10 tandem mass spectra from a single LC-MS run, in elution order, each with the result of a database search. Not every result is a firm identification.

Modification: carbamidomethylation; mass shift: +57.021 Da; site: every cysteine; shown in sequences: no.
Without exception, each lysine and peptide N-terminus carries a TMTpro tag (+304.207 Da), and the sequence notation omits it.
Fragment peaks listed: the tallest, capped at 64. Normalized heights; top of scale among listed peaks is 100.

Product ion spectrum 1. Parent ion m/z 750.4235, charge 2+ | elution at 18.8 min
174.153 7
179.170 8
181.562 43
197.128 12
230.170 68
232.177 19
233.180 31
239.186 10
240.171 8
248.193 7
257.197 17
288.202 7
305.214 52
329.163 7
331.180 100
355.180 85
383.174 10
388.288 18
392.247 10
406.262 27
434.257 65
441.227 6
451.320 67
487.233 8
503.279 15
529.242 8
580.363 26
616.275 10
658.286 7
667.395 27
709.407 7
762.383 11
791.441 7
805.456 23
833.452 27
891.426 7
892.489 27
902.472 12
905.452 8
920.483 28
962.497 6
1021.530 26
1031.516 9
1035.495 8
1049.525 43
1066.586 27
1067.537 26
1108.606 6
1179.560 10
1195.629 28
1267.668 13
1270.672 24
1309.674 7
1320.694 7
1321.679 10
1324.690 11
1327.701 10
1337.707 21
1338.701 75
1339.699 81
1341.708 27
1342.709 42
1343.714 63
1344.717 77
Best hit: not identified

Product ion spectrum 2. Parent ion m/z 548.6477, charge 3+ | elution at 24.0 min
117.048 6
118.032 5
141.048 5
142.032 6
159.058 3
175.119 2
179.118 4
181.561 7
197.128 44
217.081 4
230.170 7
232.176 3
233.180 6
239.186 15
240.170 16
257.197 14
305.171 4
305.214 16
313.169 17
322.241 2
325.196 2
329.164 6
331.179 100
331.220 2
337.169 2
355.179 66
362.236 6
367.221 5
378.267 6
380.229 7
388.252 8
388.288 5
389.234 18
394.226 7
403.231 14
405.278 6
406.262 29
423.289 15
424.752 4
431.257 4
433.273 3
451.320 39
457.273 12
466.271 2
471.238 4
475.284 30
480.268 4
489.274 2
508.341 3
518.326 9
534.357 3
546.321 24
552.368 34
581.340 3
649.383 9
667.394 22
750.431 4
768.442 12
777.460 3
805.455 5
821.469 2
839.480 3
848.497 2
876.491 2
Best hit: GASTRAEDTK
P(correct): 85%
Labelled peaks: tag ion 305.214 | y3-H2O(2+) 325.196 | b1 362.236 | b5-H2O(2+) 380.229 | b5(2+) 389.234 | a2 405.278 | b6(2+) 424.752 | b2 433.273 | y1 451.320 | b7-H2O(2+) 480.268 | b7(2+) 489.274 | y2-H2O 534.357 | y2 552.368 | y3-H2O 649.383 | y3 667.394 | b5 777.460 | b6 848.497

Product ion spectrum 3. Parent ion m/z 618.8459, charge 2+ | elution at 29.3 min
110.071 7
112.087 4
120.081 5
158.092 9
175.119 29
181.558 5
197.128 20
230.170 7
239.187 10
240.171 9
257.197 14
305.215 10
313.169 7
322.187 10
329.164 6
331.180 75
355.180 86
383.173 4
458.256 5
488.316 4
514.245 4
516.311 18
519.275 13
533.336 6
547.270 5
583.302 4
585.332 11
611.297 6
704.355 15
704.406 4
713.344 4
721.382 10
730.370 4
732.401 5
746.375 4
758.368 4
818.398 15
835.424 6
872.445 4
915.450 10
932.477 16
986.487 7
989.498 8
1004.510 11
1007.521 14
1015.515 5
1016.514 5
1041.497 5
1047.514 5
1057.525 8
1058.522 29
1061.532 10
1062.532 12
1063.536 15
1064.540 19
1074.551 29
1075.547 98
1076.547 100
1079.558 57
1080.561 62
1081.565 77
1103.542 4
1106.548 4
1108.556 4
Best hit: unidentified

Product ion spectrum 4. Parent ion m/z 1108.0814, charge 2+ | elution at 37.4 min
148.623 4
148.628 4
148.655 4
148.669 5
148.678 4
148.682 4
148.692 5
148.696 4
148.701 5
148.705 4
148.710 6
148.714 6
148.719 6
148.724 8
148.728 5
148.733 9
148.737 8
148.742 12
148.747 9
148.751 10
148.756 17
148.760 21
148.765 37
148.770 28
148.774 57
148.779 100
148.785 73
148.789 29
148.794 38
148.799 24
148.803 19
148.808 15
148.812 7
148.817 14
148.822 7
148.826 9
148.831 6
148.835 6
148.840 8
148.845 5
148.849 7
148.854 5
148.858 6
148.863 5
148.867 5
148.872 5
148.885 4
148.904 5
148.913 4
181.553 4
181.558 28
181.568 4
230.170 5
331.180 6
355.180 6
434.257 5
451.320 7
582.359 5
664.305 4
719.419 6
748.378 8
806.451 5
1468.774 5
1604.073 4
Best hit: none found

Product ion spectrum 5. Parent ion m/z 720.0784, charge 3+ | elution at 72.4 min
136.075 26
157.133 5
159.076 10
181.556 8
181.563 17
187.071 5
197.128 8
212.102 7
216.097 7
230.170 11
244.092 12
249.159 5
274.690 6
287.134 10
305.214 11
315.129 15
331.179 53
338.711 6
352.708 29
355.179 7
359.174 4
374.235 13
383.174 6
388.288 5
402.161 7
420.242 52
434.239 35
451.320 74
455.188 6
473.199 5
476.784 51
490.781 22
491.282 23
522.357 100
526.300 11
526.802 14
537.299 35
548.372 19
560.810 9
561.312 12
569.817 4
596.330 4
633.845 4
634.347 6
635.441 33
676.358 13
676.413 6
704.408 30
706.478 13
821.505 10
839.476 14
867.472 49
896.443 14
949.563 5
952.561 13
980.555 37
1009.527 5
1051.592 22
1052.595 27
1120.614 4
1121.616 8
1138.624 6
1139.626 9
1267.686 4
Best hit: not identified

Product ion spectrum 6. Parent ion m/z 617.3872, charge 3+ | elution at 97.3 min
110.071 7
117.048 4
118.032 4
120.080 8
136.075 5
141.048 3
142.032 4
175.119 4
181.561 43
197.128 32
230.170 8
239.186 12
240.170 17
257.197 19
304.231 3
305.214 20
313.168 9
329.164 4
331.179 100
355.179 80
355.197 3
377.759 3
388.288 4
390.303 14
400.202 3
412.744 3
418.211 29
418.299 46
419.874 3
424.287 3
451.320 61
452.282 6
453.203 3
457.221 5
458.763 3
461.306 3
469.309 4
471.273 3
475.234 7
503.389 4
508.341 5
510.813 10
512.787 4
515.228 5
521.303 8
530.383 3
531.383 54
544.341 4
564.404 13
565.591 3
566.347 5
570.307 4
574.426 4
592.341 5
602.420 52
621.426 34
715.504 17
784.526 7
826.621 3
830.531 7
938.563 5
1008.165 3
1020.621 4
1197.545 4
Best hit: unassigned

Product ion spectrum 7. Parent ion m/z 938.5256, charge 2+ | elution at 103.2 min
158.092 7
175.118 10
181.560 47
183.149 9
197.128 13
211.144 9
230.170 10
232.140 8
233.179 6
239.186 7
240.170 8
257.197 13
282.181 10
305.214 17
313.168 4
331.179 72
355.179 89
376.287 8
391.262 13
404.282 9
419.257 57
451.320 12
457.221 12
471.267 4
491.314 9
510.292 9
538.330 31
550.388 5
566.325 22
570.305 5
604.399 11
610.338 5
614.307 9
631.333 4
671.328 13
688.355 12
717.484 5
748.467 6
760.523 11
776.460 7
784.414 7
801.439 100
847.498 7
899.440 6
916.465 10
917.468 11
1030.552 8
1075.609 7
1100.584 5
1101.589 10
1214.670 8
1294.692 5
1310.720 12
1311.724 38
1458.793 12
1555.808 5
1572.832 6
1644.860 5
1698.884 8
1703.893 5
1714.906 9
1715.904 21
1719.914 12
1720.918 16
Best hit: none found

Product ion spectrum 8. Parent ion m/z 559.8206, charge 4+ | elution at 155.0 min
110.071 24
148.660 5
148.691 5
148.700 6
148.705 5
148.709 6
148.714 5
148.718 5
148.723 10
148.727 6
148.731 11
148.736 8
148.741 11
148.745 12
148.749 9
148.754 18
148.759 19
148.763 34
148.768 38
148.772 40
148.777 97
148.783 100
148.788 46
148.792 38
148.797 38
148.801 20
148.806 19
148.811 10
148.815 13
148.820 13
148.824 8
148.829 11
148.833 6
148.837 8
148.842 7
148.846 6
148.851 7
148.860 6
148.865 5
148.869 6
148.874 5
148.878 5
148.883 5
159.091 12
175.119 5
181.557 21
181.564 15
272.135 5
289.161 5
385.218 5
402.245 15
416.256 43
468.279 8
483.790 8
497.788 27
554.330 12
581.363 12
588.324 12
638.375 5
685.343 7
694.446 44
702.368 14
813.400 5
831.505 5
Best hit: YLLHYLVSLQNWLNR
P(correct): 99%
Labelled peaks: H immonium 110.071 | W immonium 159.091 | y1 175.119 | y2-NH3 272.135 | y2 289.161 | y3-NH3 385.218 | y3 402.245 | b4(2+) 416.256 | b1 468.279 | b5(2+) 497.788 | b6(2+) 554.330 | b2 581.363 | y4 588.324 | b8-H2O(2+) 638.375 | y5-NH3 685.343 | b3 694.446 | y5 702.368 | y6-NH3 813.400 | b4 831.505

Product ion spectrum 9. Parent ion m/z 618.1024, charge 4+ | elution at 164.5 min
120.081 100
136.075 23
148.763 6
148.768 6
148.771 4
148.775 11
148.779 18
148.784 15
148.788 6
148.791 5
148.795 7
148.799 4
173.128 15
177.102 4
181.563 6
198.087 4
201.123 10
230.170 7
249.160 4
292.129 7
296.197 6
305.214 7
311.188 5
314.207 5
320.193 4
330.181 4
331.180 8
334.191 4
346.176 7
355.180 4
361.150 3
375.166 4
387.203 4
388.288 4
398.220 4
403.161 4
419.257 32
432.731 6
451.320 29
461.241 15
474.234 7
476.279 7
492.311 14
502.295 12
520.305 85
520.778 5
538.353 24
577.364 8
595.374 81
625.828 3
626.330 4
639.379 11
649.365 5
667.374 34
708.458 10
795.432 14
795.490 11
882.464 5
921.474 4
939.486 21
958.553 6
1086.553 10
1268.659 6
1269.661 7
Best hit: no peptide assigned

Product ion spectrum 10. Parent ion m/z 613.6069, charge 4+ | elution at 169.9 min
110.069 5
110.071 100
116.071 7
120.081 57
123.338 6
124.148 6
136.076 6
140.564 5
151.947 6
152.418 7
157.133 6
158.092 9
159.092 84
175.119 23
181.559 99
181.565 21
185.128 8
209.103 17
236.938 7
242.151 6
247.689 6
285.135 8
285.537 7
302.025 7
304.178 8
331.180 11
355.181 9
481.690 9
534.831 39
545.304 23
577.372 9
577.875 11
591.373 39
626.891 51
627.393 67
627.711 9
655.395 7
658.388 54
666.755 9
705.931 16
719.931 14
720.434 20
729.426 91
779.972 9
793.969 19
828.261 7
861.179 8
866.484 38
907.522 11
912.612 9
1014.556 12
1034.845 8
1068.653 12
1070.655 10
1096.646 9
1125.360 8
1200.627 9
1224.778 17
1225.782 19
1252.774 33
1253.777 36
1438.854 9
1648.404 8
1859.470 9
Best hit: ARLYFLLAWFHAIIQER
P(correct): 98%
Labelled peaks: H immonium 110.071 | F immonium 120.081 | Y immonium 136.076 | int. LA-CO 157.133 | y1-NH3 158.092 | W immonium 159.092 | y1 175.119 | int. LA 185.128 | int. HA 209.103 | int. IQ 242.151 | int. FH 285.135 | b6(2+) 534.831 | y4 545.304 | b7(2+) 591.373 | b8(2+) 626.891 | b8(2+) iso1 627.393 | y5 658.388 | b9(2+) 719.931 | b9(2+) iso1 720.434 | y6 729.426 | y7 866.484 | b6 1068.653 | a8 1224.778 | a8 iso1 1225.782 | b8 1252.774 | b8 iso1 1253.777 | b9 1438.854

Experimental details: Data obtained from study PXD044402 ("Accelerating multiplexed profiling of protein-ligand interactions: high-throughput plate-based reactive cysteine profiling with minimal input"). Organism(s): Homo sapiens. The study develops a plate-based, low-input, 18-plex TMT reactive cysteine profiling platform and uses it to screen electrophile libraries and covalent drugs for cysteine engagement in native human cell proteomes. Compound-treated lysates are labelled with a desthiobiotin iodoacetamide probe, multiplexed with TMT, enriched on streptavidin and analysed by LC-MS/MS. HEK293T lysate (10–20 µg) treated with compounds (50 µM, 1 h), DBIA probe labelling, SP3 one-pot digestion (Lys-C/trypsin), TMT 18-plex labelling, streptavidin enrichment of probe-labelled cysteine peptides, fractionation, Orbitrap Eclipse LC-MS/MS. The sample: strain: HEK293T; material: cell lysate; extract: DBIA-labelled cysteine peptides, streptavidin enrichment. Proteolysis was carried out with trypsin. The fragmentation method was HCD, and the measurements were made on Orbitrap Eclipse.